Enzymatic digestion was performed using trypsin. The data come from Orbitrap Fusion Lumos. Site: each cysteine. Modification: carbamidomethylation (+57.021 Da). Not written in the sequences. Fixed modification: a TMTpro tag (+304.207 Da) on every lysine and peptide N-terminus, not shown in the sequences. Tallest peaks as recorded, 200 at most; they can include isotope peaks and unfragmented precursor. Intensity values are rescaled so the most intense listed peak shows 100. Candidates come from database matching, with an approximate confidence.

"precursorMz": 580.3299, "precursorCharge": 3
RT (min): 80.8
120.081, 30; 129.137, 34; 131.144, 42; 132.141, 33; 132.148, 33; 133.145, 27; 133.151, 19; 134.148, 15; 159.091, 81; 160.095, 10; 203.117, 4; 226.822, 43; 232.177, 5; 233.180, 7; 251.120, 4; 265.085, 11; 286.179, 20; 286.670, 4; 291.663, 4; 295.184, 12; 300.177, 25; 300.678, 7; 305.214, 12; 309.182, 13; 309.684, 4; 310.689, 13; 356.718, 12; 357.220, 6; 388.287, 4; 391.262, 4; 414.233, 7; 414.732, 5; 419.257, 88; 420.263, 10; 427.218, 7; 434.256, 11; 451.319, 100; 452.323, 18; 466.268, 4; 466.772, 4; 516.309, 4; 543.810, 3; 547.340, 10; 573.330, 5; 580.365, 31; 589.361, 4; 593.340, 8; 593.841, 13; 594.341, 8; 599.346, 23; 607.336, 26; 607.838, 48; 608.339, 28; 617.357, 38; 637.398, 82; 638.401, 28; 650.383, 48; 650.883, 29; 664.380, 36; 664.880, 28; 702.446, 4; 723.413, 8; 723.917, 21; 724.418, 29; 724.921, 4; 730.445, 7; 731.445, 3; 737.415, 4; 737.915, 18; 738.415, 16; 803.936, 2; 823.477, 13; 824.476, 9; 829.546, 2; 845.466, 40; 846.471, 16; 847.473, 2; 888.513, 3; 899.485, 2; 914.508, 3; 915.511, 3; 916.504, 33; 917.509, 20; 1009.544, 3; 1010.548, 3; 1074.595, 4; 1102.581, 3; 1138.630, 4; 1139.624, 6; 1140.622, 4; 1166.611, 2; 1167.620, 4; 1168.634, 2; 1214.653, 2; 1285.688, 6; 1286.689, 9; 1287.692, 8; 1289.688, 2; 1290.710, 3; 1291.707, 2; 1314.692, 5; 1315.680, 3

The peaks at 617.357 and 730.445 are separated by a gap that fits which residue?
The difference is 113.088, which corresponds to leucine or isoleucine (L/I), residue mass 113.084.

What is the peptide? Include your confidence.
NPTIDAWWK (0.99)

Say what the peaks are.
y1 451.32; y2 637.40; y3 823.48; y5 1009.54; b1 419.26; b2 516.31; b3 617.36; b4 730.45; b5 845.47; b6 916.50; b7 1102.58; y2-NH3^2 310.69; b3-H2O 599.35; b6-NH3 899.49; a1 391.26; a3 589.36; a4 702.45; a6 888.51; a7 1074.60; int. PTID 427.22; imm(W) 159.09; tag ion 305.21; reporter ion 129.14; reporter ion 131.14; reporter ion 132.14; reporter ion 132.15; reporter ion 133.15; reporter ion 133.15; reporter ion 134.15; imm(W) M+1 160.10; b1 M+1 420.26; y1 M+1 452.32; y2 M+1 638.40; b4 M+1 731.45; y3 M+1 824.48; b5 M+1 846.47; b5 M+2 847.47; b6 M+1 917.51; y5 M+1 1010.55

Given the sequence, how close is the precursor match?
With a calculated m/z of 580.3306, the error comes to -1.2 ppm.

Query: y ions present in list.
y1, y2, y3 and y5.

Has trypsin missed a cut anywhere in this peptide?
Count: 0.

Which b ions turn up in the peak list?
b1, b2, b3, b4, b5, b6 and b7.